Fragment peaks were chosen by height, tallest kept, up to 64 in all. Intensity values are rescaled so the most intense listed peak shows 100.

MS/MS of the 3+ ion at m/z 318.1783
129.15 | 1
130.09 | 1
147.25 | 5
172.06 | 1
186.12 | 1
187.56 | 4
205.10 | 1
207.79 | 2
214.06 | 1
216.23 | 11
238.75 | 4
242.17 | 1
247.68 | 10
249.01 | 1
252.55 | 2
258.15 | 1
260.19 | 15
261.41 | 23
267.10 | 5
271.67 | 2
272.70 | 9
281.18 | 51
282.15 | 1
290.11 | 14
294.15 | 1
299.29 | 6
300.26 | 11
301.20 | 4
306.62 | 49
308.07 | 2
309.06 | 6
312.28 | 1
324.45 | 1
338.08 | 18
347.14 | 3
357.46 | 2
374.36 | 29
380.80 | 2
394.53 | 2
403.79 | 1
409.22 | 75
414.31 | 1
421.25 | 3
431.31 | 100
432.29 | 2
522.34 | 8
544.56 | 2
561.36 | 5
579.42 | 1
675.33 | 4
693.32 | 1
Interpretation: HVGDLGNIK
Confidence in the match: 0.99
Modified residues: none
Formula: C41H69N13O13
Error: -0.7 ppm
Matched intensity: 65%
Bonds covered: 5 of 8
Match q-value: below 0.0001
Marked peaks:
ion	m/z
y1	147.25
y2	260.19
y3	374.36
y4	431.31
y4++	216.23
y5++	272.70
b4	409.22
b5	522.34
b6++	290.11
b7++	347.14
b6-H2O	561.36
b6-H2O++	281.18
b7-H2O	675.33
y4 M+1	432.29

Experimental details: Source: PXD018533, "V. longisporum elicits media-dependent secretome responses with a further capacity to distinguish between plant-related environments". Organism: Verticillium longisporum. The sample: strain: Vl43; material: culture supernatant (exoproteome); medium: simulated xylem medium; time: 4 days in test medium after 4 days pre-culture. Proteins were proteolysed with trypsin. Setup: LTQ Orbitrap Velos, CID. Fragment m/z values are accurate only to about 0.5.